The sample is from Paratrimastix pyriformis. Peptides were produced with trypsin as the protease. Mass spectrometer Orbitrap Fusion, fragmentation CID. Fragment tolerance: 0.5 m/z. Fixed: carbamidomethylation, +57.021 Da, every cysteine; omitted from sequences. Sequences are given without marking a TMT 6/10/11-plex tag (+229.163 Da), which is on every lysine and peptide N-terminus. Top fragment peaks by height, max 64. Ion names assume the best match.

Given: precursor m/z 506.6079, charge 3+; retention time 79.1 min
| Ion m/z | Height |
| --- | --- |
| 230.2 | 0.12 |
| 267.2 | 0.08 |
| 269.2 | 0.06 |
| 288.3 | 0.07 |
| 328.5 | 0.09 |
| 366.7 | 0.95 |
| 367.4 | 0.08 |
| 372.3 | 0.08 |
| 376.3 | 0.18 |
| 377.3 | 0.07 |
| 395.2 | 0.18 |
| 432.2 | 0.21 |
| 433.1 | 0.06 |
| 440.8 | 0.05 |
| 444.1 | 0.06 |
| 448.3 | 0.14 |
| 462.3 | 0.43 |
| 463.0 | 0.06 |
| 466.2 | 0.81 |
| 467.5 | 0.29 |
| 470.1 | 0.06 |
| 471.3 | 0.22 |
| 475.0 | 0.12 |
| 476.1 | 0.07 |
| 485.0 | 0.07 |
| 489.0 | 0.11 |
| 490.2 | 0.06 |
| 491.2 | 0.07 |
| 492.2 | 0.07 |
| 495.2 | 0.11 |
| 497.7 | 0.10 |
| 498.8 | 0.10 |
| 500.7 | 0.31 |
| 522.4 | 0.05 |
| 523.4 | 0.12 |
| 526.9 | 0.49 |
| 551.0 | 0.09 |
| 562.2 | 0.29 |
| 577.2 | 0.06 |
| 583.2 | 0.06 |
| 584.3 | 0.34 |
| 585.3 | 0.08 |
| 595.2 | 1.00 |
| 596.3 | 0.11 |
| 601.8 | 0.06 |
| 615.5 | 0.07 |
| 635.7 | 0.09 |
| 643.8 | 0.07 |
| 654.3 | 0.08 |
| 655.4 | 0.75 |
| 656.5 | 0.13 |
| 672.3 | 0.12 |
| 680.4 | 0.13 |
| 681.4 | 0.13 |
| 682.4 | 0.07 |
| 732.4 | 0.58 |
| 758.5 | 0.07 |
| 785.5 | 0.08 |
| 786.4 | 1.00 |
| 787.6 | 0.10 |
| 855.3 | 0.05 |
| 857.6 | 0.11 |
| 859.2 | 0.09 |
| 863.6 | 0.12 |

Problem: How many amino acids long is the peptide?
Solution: A total of 12 residues.

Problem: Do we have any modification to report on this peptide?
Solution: The answer is no.

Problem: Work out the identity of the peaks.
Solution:
- y5, 595.2
- b6, 786.4
- y6^2, 366.7
- y4, 466.2
- b5, 655.4
- y6, 732.4
- b8^2, 526.9
- b7^2, 462.3
- b4, 584.3
- parent-H2O^3, 500.7
- b9^2, 562.2
- b3, 471.3
- y7^2, 432.2
- y3, 395.2
- b5 M+1, 656.5
- b11^2, 672.3
- y5 M+1, 596.3
- b4 M+1, 585.3
- a2, 372.3
- b10^2, 643.8
- y5-H2O, 577.2

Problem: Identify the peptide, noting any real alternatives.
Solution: LGAIAMHEAYGR
ID confidence: 99%
Alternatives: none found

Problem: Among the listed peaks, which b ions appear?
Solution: b3, b4, b5, b6, b7, b8, b9, b10 and b11.

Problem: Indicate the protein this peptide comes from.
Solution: FERM domain-containing protein (PAPYR_3103, A0ABQ8UT07), residues 115 to 126.

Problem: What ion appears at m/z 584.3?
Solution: m/z 584.3, ion b4, the first 4 residues (LGAI), charge 1+.